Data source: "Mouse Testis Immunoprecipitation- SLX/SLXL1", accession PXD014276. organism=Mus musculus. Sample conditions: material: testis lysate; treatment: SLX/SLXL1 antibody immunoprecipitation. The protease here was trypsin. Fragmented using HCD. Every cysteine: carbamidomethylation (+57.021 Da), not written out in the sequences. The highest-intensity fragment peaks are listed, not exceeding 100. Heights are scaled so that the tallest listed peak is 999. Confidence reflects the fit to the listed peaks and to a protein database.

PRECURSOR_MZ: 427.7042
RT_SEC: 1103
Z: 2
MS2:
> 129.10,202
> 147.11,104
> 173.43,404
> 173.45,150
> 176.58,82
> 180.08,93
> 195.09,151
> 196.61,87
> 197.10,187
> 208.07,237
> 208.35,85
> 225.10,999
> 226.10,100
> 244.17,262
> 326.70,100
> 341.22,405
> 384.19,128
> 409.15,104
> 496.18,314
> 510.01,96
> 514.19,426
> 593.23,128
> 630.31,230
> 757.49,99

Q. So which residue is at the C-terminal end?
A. K = lysine.

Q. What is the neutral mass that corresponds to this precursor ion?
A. 853.394 Da, which is the difference m/z − 1.00728 multiplied by 2.

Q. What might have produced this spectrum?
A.
* SHSDSPPK, probability 99%

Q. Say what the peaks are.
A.
- 225.10: b2
- 514.19: b5
- 341.22: y3
- 496.18: b5-H2O
- 244.17: y2
- 630.31: y6
- 129.10: y1-H2O
- 197.10: a2
- 593.23: b6-H2O
- 384.19: y7²⁺
- 147.11: y1